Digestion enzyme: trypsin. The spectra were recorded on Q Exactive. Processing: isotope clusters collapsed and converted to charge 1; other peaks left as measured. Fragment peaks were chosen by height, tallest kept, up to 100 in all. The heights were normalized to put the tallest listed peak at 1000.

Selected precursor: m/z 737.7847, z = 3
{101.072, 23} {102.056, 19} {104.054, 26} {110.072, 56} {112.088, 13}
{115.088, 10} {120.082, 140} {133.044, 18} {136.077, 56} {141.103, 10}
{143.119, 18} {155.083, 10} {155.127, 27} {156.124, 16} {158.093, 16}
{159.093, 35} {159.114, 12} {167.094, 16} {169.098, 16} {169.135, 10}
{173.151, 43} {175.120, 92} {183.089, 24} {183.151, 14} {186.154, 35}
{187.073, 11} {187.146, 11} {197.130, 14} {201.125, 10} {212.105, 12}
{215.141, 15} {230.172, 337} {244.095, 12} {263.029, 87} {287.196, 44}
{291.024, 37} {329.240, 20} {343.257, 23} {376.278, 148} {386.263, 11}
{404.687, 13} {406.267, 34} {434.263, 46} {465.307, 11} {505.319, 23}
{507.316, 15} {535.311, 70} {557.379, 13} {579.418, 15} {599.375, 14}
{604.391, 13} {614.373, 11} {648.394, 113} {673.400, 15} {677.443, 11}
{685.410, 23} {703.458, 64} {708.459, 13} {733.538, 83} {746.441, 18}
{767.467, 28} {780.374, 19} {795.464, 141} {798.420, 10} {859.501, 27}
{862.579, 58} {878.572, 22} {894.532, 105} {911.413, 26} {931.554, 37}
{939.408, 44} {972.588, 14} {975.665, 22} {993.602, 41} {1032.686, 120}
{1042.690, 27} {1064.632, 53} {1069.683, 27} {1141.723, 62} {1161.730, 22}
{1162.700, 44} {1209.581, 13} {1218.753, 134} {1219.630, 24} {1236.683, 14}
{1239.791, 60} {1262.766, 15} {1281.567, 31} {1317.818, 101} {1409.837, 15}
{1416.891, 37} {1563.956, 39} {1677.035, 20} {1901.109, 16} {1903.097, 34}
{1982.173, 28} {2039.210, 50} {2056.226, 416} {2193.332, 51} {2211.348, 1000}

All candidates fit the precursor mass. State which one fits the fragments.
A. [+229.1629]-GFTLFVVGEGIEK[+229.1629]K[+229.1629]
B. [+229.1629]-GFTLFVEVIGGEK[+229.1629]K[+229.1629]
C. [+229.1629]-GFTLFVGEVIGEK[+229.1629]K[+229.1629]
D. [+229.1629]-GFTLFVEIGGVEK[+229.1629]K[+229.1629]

A: [+229.1629]-GFTLFVVGEGIEK[+229.1629]K[+229.1629].

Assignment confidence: 0.99
Assigned peaks: 376.28 [y1] | 733.54 [y2] | 862.58 [y3] | 975.67 [y4] | 1032.69 [y5] | 1161.73 [y6] | 1218.75 [y7] | 1317.82 [y8] | 1416.89 [y9] | 1563.96 [y10] | 1677.04 [y11] | 287.20 [b1] | 434.26 [b2] | 535.31 [b3] | 648.39 [b4] | 795.46 [b5] | 894.53 [b6] | 993.60 [b7] | 1236.68 [b10] | 406.27 [a2] | 507.32 [a3] | 767.47 [a5] | 2211.35 [precursor] | 244.10 [int. GEG] | 102.06 [immonium E] | 120.08 [immonium F] | 230.17 [tag ion]